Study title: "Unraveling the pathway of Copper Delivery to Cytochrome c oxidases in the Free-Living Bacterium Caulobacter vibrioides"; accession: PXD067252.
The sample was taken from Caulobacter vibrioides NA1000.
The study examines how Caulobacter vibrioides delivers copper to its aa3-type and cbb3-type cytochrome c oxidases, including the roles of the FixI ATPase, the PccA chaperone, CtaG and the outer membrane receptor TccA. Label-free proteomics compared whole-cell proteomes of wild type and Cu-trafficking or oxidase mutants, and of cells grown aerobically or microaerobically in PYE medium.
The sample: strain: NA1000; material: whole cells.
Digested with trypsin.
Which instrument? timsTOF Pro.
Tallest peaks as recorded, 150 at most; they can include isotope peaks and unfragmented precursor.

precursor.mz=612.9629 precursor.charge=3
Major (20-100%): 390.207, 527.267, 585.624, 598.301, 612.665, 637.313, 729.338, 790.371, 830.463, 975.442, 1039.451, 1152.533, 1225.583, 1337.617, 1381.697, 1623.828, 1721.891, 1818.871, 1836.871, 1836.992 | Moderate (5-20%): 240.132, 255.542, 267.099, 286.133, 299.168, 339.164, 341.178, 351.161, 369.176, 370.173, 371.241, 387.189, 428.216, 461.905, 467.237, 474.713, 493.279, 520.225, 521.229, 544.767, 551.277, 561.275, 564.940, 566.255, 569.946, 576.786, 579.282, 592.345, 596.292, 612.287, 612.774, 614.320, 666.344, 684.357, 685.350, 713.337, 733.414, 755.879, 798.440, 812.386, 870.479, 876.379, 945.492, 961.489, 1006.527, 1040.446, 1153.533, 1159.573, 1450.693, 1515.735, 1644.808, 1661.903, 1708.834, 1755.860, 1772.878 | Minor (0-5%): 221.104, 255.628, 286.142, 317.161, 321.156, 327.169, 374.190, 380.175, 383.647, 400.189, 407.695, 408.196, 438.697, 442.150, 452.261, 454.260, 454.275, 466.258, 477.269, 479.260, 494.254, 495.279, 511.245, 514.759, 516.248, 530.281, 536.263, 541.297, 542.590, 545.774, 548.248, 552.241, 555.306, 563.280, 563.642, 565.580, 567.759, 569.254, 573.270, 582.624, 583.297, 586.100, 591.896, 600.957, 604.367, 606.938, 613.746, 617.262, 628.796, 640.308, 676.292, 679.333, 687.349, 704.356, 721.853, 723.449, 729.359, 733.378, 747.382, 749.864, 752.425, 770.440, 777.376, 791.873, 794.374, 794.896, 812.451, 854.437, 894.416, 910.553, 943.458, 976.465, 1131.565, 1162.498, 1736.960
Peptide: EKEINAIYM[+15.9949]MAHSGAR [0.98]
PTMs: oxidation on M9
Formula: C77H125N23O25S2
Theoretical neutral mass: 1835.8658 Da
Precursor mass error: +0.6 ppm
Bond coverage: 11 of 15
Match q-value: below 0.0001
From protein: DNA-directed RNA polymerase subunit beta' (rpoC, Q9AAU1)
Neutral mass: 1835.867 Da
Identified fragments: 240.132 -> b2-H2O, 255.628 -> y5-NH3^2, 299.168 -> INA internal, 369.176 -> b3-H2O, 387.189 -> b3, 390.207 -> y4, 428.216 -> EINA internal, 438.697 -> y8^2, 520.225 -> y9^2, 527.267 -> y5, 567.759 -> y10-H2O^2, 569.946 -> y15^3, 596.292 -> b5-H2O, 598.301 -> y6, 685.350 -> b6, 729.338 -> y7, 770.440 -> a7, 790.371 -> y14^2, 798.440 -> b7, 812.386 -> y8-CH4SO, 876.379 -> y8, 961.489 -> b8, 975.442 -> y9-CH4SO, 1039.451 -> y9, 1040.446 -> y9 isotope, 1152.533 -> y10, 1153.533 -> y10 isotope, 1159.573 -> y11-CH4SO, 1337.617 -> y12, 1450.693 -> y13, 1515.735 -> y14-CH4SO, 1836.871 -> precursor
Probable co-eluting peptide: IVIEHLDADPEKVTEK, 3+, precursor 612.66. Ions: 592.345 -> b5, 604.367 -> y5, 830.463 -> y7, 945.492 -> y8, 1381.697 -> y12, 1623.828 -> y14